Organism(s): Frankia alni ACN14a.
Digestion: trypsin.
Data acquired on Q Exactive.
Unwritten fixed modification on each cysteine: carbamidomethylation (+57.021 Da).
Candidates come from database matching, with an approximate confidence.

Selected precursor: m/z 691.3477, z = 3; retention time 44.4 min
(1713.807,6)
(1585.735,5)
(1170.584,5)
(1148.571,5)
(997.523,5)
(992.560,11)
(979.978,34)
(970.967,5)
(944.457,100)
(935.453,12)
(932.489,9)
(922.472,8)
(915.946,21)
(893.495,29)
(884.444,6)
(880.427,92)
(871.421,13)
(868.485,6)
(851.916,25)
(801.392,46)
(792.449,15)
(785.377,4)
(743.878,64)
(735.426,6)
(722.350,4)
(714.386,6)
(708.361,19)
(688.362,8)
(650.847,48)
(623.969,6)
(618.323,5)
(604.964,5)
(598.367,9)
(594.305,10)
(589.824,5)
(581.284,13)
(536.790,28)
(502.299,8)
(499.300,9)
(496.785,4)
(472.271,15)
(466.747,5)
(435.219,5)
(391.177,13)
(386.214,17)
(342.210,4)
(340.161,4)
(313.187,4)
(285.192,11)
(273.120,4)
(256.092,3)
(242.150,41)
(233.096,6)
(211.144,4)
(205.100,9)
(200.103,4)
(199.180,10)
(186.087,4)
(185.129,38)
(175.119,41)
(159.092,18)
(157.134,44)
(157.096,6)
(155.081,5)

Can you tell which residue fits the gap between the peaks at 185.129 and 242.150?
The residue matching the gap of 57.021 is glycine (G), residue mass 57.021.

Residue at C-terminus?
Arginine, i.e. R.

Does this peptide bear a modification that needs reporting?
None to report.

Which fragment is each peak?
* 157.134 = a2
* 175.119 = y1
* 185.129 = b2
* 186.087 = int(GAG)
* 200.103 = int(AGA)
* 242.150 = b3
* 273.120 = y2-NH3
* 285.192 = a4
* 313.187 = b4
* 472.271 = y8 2+
* 502.299 = y4
* 536.790 = y9 2+
* 594.305 = y10 2+
* 650.847 = y11 2+
* 688.362 = y6
* 708.361 = y12 2+
* 743.878 = y13 2+
* 801.392 = y14 2+
* 851.916 = y15 2+
* 871.421 = y16-H2O 2+
* 880.427 = y16 2+
* 915.946 = y17 2+
* 935.453 = y18-H2O 2+
* 944.457 = y18 2+
* 970.967 = y19-H2O 2+
* 979.978 = y19 2+
* 1170.584 = y10-NH3

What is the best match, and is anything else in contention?
#1 LAGAGTDADIDEVRGELVDR, probability 99%

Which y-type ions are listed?
y1, y4, y6, y8, y9, y10, y11, y12, y13, y14, y15, y16, y17, y18 and y19.